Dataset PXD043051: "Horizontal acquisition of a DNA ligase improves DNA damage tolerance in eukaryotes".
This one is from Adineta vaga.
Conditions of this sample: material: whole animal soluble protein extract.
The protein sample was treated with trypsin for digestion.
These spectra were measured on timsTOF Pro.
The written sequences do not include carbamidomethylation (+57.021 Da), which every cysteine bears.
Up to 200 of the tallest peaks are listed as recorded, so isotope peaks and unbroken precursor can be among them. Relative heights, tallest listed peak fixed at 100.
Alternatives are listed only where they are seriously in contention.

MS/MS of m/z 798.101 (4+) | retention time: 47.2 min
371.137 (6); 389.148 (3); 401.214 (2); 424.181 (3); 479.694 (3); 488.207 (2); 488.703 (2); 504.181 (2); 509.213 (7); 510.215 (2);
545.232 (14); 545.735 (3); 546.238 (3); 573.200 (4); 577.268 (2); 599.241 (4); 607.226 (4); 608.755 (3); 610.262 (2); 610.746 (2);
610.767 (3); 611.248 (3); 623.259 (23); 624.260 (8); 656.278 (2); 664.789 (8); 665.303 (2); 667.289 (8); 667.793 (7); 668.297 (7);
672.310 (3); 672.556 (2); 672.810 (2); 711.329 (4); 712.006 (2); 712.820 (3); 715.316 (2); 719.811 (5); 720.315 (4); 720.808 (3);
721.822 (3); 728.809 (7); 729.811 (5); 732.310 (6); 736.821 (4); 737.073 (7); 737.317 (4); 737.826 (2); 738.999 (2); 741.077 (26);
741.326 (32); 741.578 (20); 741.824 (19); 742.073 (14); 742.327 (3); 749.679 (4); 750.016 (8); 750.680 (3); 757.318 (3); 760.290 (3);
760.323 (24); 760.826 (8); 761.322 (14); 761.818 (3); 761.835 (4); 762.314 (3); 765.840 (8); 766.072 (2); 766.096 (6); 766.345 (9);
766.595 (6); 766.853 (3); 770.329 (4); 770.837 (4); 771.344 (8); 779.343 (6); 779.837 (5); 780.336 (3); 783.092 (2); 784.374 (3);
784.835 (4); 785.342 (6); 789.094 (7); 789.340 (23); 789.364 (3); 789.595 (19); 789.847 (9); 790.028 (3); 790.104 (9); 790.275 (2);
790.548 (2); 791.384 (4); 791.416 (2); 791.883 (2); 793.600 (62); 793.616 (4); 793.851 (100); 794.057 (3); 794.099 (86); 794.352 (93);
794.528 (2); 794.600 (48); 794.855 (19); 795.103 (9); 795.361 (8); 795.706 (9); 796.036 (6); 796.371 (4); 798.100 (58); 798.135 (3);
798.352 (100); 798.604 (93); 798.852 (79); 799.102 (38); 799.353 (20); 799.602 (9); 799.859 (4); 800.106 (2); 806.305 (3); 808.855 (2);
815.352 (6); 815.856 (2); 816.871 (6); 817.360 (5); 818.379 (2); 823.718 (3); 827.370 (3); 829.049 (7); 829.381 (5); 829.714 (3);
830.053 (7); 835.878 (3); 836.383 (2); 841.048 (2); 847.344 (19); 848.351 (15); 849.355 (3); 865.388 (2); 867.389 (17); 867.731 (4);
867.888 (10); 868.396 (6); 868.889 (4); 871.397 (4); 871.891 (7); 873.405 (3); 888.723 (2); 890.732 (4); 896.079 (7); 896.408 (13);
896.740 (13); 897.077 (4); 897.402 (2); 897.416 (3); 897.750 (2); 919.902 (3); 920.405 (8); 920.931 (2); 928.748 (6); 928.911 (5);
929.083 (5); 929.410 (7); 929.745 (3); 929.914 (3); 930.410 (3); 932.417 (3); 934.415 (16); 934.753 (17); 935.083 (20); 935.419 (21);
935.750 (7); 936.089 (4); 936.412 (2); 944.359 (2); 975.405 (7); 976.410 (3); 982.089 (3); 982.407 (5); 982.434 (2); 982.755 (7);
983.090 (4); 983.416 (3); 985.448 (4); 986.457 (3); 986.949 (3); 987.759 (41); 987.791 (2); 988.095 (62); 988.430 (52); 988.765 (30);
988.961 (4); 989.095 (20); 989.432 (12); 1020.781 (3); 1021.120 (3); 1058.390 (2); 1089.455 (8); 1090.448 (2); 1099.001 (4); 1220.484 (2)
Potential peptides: {"Q[+0.9840]VCDSNTHDRLETLGELMNQSHNSCSR": "high", "QVCDSN[+0.9840]THDRLETLGELMNQSHNSCSR": "very low"}
The fragments leave the site open.
Mods: deamidation on Q1
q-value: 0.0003
Neutral mass: 3188.375 Da
Marked peaks, taking the likeliest candidate: 798.35 = p++++ isotope; 793.85 = p-NH3++++; 798.60 = p++++ 2nd isotope; 794.35 = p-NH3++++ 2nd isotope; 794.10 = p-NH3++++ isotope; 798.85 = p++++ 3rd isotope; 988.10 = y25+++ isotope; 793.60 = p-H2O++++; 798.10 = p++++; 988.43 = y25+++ 2nd isotope; 794.60 = p-NH3++++ 3rd isotope; 987.76 = y25+++; 741.33 = y25++++ isotope; 988.77 = y25+++ 3rd isotope; 741.08 = y25++++; 760.32 = y6; 623.26 = y5; 935.42 = y24+++ 3rd isotope; 935.08 = y24+++ 2nd isotope; 741.58 = y25++++ 2nd isotope; 741.82 = y25++++ 3rd isotope; 847.34 = y7; 934.75 = y24+++ isotope; 867.39 = y15++; 934.42 = y24+++; 848.35 = y7 isotope; 545.23 = y9++; 761.32 = y6 isotope; 896.41 = y23+++ isotope; 896.74 = y23+++ 2nd isotope; 867.89 = y15++ isotope; 766.35 = y26++++ 2nd isotope; 624.26 = y5 isotope; 750.02 = y19+++ isotope; 765.84 = y26++++; 667.29 = y11++; 920.41 = b16-NH3++; 1089.46 = y9; 668.30 = y11++ 2nd isotope; 509.21 = y4; 667.79 = y11++ isotope; 929.41 = b16++ isotope; 896.08 = y23+++; 975.41 = y8; 829.05 = y21+++; 830.05 = y21+++ 3rd isotope; 728.81 = b12++; 779.34 = b13++; 816.87 = y14++; 371.14 = b3-H2O; 868.40 = y15++ 2nd isotope; 766.60 = y26++++ 3rd isotope; 766.10 = y26++++ isotope; 719.81 = b12-H2O++; 928.91 = b16++; 829.38 = y21+++ isotope; 749.68 = y19+++; 573.20 = b5-H2O; 711.33 = y18+++; 770.33 = b13-H2O++; 720.32 = b12-H2O++ isotope; 985.45 = b17++; 599.24 = b10-NH3++; 770.84 = b13-H2O++ isotope; 1099.00 = b19-H2O++; 897.08 = y23+++ 3rd isotope; 976.41 = y8 isotope; 1021.12 = y26+++ isotope; 919.90 = b16-H2O++; 389.15 = b3; 827.37 = b14-NH3++; 479.69 = y8-NH3++; 546.24 = y9++ 2nd isotope; 929.91 = b16++ 2nd isotope; 1020.78 = y26+++; 424.18 = y7++; 829.71 = y21+++ 2nd isotope; 835.88 = b14++; 849.36 = y7 2nd isotope; 806.31 = b7; 930.41 = b16++ 3rd isotope; 611.25 = y10++ isotope; 545.74 = y9++ isotope; 488.21 = y8++; 510.22 = y4 isotope; 1220.48 = y10; 836.38 = b14++ isotope; 504.18 = b4; 739.00 = b19+++; 610.75 = y10++; 1058.39 = b9